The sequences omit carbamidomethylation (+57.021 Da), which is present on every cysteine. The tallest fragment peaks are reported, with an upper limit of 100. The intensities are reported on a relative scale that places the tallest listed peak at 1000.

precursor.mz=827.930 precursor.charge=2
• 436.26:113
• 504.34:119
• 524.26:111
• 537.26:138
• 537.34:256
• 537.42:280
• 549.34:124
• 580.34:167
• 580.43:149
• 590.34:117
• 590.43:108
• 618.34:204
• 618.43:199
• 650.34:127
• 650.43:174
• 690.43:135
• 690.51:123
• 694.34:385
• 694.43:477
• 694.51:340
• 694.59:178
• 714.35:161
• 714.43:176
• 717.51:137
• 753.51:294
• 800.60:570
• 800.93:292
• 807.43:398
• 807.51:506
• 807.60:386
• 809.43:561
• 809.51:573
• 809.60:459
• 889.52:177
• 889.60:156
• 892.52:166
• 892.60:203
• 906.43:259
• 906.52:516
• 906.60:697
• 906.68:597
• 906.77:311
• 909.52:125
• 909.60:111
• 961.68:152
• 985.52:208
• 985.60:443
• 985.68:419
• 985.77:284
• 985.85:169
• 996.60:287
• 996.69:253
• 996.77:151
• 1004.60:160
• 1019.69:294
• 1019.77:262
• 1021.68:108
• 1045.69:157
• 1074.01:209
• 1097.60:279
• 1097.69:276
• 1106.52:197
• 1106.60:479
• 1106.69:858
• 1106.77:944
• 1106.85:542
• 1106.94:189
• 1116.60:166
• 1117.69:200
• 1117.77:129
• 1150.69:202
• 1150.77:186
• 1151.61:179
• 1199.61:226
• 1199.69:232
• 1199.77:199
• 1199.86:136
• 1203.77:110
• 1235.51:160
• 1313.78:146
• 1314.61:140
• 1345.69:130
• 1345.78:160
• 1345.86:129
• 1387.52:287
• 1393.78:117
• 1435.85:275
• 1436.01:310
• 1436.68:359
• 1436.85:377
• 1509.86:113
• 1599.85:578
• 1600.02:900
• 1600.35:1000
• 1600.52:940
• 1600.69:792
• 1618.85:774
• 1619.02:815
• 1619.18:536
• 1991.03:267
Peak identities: 580.34 y4+ | 694.43 y5+ +N | 807.51 y6+ +L | 906.60 y7+ +V | 1019.69 y8+ +I | 1106.77 y9+ +S | 436.26 b4+ | 549.34 b5+ +I | 961.68 b9+ | 1203.77 b11+ +NQ | 889.52 y7-NH3+ | 618.34 b6-H2O+
Top candidate: YSNAISIVLNQNYR, highly likely, 90%
Modifications: none
Elemental formula: C73H115N21O23
Calculated mass: 1653.8475 Da
Cleavages seen: 8 of 13
Protein match: DNA 3'-5' helicase (TS59_0844, A0AAE2EID3)
Position in protein: 276-289
Neutral mass: 1653.845 Da
Specificity: one end was not made by the enzyme
Stretches of unproven order: Y1-A4, N12-R14

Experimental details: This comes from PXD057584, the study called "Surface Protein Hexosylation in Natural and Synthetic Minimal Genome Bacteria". The study covers Mycoplasmoides genitalium G37 and Mycoplasma mycoides subsp. capri str. GM12. The sample: strain: JCVI-Syn3A; material: membrane-enriched cell fraction; genotype: synthetic minimal genome; medium: SP4 medium with 3 mg/mL maltose; time: stationary phase; extract: trypsin/Lys-C digest, C18 cleanup. Protein digestion was performed with trypsin. Instrument of acquisition: LTQ Orbitrap Velos Pro. Fragment masses are of low resolution, good to about 0.5 m/z.